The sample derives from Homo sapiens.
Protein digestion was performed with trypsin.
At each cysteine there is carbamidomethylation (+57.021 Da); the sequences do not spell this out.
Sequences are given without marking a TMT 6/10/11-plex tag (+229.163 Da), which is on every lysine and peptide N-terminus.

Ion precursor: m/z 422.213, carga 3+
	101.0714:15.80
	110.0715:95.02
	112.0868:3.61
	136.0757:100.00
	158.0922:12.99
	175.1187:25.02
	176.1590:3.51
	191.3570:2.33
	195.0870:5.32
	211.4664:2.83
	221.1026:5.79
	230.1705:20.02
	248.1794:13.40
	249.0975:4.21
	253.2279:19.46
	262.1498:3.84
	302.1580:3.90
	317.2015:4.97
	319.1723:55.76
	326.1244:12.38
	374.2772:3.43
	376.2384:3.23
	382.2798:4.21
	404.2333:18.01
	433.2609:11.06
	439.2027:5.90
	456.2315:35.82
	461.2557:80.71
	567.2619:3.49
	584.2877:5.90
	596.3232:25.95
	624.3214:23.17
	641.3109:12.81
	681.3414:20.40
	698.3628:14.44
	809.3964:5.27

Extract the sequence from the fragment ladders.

For the precursor at m/z 422.213 in charge state 3+, the neutral mass is 1263.617 Da.

y series read C-terminus first; origin at water plus a proton (19.018):
y1 175.1187: +156.1009 = R
y2 262.1498: +87.0311 = S
y3 319.1723: +57.0225 = G
y4 456.2315: +137.0592 = H
y5 584.2877: +128.0562 = Q
y6 641.3109: +57.0232 = G
Delta (MH+ - last y): 623.31 = a stretch of undetermined residues

Series: b; read from: N-terminus; start: a proton (1.007):
b1 317.2015: +316.1942 = S with the terminal +229.16
b2 404.2333: +87.0318 = S
b3 461.2557: +57.0224 = G
b4 624.3214: +163.0657 = Y
b5 681.3414: +57.0200 = G
b6 809.3964: +128.0550 = Q

SSGYGQHGSR is the matched peptide, and its calculated mass is 1263.616 Da.

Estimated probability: 0.99
Fragment ions:
* 101.07 = imm(Q)
* 110.07 = imm(H)
* 112.09 = imm(R-NH3)
* 136.08 = imm(Y)
* 158.09 = y1-NH3
* 175.12 = y1
* 195.09 = int HG
* 230.17 = tag ion
* 262.15 = y2
* 317.20 = b1
* 319.17 = y3
* 376.24 = a2
* 404.23 = b2
* 433.26 = a3
* 439.20 = y4-NH3
* 456.23 = y4
* 461.26 = b3
* 567.26 = y5-NH3
* 584.29 = y5
* 596.32 = a4
* 624.32 = b4
* 641.31 = y6
* 681.34 = b5
* 809.40 = b6